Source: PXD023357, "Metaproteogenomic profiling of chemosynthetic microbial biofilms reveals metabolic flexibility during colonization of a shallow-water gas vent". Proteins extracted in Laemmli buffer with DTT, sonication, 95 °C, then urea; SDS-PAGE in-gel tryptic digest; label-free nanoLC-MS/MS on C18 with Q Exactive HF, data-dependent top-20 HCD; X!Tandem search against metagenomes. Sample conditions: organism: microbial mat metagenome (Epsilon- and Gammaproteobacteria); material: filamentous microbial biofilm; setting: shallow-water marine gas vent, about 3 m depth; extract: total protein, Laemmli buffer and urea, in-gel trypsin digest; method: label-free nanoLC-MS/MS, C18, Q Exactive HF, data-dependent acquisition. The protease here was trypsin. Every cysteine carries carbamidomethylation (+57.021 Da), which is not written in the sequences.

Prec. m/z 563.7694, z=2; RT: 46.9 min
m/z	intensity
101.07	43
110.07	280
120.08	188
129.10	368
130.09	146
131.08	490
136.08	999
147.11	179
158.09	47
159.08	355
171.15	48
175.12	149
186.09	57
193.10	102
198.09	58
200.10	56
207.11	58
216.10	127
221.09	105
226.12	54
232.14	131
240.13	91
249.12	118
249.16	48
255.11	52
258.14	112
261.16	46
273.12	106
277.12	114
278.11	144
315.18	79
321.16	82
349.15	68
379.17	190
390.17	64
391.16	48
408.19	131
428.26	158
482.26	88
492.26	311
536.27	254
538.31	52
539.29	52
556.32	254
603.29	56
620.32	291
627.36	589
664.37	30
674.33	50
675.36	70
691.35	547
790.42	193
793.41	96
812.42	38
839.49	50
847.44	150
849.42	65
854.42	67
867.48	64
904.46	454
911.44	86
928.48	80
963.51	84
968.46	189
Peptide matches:
1) SAGGYAQIM[Oxidation]GR | confident
PTMs: oxidation on M9
Molecular formula: C46H75N15O16S
Precursor mass error: +0.5 ppm
Bonds covered: 9 of 10
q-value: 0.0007
Observed mass: 1125.524 Da
Order not shown by the fragments: S1-A2
Explained peaks: 101.07 is Imm-Q, 131.08 is a2, 136.08 is Imm-Y, 158.09 is y1-NH3, 159.08 is b2, 175.12 is y1, 186.09 is internal AGG, 193.10 is internal GY-CO, 198.09 is b3-H2O, 200.10 is internal AQ, 216.10 is b3, 221.09 is internal GY, 232.14 is y2, 255.11 is b4-H2O, 273.12 is b4, 278.11 is internal GGY, 315.18 is y3-CH4SO, 349.15 is internal AGGY, 379.17 is y3, 428.26 is y4-CH4SO, 492.26 is y4, 556.32 is y5-CH4SO, 603.29 is y5-NH3, 620.32 is y5, 627.36 is y6-CH4SO, 674.33 is y6-NH3, 691.35 is y6, 790.42 is y7-CH4SO, 847.44 is y8-CH4SO, 854.42 is y7, 904.46 is y9-CH4SO, 911.44 is y8, 968.46 is y9